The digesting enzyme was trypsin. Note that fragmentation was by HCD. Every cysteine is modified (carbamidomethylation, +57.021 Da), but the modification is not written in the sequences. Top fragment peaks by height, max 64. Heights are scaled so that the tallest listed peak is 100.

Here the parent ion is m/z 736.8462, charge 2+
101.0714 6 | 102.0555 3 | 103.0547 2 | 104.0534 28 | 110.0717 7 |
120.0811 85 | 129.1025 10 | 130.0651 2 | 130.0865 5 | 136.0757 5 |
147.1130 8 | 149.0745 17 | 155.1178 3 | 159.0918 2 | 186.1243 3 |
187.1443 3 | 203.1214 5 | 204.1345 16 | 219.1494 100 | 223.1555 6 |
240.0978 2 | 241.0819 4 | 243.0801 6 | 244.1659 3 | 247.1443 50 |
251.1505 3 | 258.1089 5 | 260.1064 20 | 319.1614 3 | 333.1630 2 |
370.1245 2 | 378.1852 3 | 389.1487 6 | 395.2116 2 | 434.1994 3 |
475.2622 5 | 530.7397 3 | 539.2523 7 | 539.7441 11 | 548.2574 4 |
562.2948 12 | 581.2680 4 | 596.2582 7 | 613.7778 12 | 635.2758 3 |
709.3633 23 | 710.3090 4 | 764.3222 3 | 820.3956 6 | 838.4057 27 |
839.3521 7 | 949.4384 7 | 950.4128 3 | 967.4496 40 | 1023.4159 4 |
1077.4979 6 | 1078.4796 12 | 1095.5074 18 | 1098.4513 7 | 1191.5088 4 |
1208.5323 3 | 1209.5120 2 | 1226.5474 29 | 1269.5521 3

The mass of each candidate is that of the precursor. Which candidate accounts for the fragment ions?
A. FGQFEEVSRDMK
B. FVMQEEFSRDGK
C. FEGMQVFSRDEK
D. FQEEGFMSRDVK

The answer is B, FVMQEEFSRDGK. Tally of matched b and y ions: 1 for A, 16 for B, 1 for C and 1 for D.

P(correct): 0.99
Peak assignments: 101.0714 immonium Q, 102.0555 immonium E, 104.0534 immonium M, 120.0811 immonium F, 129.1025 y1-H2O, 130.0865 y1-NH3, 147.1130 y1, 186.1243 y2-H2O, 204.1345 y2, 219.1494 a2, 240.0978 internal QE-H2O, 247.1443 b2, 258.1089 internal QE, 260.1064 internal MQ, 319.1614 y3, 378.1852 b3, 389.1487 internal MQE, 475.2622 y4, 539.2523 y9-H2O(2+), 539.7441 y9-NH3(2+), 548.2574 y9(2+), 562.2948 y5, 613.7778 y10(2+), 709.3633 y6, 764.3222 b6, 820.3956 y7-H2O, 838.4057 y7, 949.4384 y8-H2O, 967.4496 y8, 1077.4979 y9-H2O, 1078.4796 y9-NH3, 1095.5074 y9, 1208.5323 y10-H2O, 1209.5120 y10-NH3, 1226.5474 y10, 1269.5521 b10